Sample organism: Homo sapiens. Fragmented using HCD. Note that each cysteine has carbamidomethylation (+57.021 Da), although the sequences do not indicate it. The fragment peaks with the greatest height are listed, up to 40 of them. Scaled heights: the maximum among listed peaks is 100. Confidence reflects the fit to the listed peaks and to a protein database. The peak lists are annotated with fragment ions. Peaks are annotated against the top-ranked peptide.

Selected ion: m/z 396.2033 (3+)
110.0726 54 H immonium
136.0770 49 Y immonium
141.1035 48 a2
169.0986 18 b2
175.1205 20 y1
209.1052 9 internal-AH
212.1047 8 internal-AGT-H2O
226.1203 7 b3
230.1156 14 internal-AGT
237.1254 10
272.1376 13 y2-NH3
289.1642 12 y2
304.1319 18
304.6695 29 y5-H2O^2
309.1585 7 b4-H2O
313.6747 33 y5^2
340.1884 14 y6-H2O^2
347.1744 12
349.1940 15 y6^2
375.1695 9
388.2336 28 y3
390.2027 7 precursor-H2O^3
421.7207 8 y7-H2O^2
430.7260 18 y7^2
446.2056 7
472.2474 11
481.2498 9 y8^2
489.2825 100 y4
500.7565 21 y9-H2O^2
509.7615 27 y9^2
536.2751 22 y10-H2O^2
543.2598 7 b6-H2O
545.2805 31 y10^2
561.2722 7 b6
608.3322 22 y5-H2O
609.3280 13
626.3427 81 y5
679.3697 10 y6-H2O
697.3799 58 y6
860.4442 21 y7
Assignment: PAGTYAHTVNR
ID confidence: fairly confident
Could also be: none found
Molecular formula: C51H79N17O16
Precursor error: -0.8 ppm
Backbone bonds with an ion: 10 of 10
Observed mass: 1185.588 Da